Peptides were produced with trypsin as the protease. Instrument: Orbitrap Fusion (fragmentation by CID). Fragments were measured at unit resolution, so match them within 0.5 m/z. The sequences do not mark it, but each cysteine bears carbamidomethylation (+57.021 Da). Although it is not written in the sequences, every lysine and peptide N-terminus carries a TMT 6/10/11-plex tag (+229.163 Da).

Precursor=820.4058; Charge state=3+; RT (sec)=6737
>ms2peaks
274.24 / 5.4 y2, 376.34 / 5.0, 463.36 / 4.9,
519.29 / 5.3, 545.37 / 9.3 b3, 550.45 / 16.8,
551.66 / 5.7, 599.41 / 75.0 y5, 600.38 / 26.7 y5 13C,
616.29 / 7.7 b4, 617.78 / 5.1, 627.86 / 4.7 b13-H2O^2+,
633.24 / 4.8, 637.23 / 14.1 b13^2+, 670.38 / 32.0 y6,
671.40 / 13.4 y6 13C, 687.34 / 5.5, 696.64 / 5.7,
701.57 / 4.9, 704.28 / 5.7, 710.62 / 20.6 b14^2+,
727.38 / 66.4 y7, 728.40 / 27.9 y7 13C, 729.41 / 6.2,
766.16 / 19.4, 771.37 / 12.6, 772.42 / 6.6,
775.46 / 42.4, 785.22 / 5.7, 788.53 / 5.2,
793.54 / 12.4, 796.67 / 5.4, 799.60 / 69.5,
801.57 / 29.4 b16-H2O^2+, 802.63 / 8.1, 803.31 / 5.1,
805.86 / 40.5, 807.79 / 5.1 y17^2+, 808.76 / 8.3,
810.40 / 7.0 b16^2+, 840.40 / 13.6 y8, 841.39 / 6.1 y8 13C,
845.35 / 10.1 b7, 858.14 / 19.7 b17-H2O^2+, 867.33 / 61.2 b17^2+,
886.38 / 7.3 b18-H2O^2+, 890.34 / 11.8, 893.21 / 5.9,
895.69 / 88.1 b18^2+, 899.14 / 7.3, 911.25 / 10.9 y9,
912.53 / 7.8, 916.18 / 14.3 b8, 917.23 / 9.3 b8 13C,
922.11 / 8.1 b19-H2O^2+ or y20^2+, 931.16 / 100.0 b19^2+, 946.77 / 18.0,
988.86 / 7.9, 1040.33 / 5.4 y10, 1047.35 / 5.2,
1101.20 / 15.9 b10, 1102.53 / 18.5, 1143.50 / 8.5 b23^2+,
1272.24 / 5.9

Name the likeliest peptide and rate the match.
EGEAGGDAGQGGGFEALGAPLDVR
Estimated probability: 0.99
Alternatives: none found

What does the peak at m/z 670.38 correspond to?
The ion observed at m/z 670.38 is y6. It represents the last 6 residues (APLDVR), charge 1+.

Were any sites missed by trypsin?
No missed sites.

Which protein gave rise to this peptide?
Kelch repeat and BTB domain-containing protein 11 (KBTBD11, O94819), residues 578 to 601.

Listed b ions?
b3, b4, b7, b8, b10, b13, b14, b16, b17, b18, b19 and b23.